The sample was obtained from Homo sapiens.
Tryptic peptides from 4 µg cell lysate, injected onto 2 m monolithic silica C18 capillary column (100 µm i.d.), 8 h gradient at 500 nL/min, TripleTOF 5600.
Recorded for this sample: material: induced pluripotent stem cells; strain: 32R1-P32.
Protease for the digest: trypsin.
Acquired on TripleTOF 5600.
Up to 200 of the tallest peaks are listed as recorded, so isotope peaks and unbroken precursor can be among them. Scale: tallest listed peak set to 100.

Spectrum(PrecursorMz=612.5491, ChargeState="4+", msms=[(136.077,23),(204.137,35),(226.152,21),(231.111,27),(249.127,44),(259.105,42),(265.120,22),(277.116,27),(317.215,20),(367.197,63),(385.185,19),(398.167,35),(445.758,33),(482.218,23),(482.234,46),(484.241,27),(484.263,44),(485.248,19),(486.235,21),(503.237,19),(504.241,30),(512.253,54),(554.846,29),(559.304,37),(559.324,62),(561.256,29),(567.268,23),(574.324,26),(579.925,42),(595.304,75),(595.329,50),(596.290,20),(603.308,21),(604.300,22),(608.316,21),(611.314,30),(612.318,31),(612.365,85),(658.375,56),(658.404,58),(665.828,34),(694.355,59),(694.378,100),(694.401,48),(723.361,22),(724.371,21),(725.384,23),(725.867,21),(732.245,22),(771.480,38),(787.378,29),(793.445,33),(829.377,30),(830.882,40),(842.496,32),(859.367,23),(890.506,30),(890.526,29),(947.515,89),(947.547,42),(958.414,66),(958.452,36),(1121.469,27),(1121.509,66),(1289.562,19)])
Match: YESGDHVAVYPANDSALVNQLGK, probability 0.90
Elemental formula: C107H163N29O37
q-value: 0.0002
Species: Homo sapiens
Measured neutral mass: 2446.167 Da
Residues whose order the peaks leave open: Y1-A8, P11-A12, N13-S15, N19-Q20, G22-K23
Peak assignments:
136.077: imm(Y)
204.137: y2+
265.120: a2+
317.215: y3+
398.167: int. PAND
559.324: y5+
561.256: b10++
658.375: y6+
771.480: y7+
842.496: y8+
859.367: b8+
958.414: b9+
1121.509: b10+
1289.562: b12+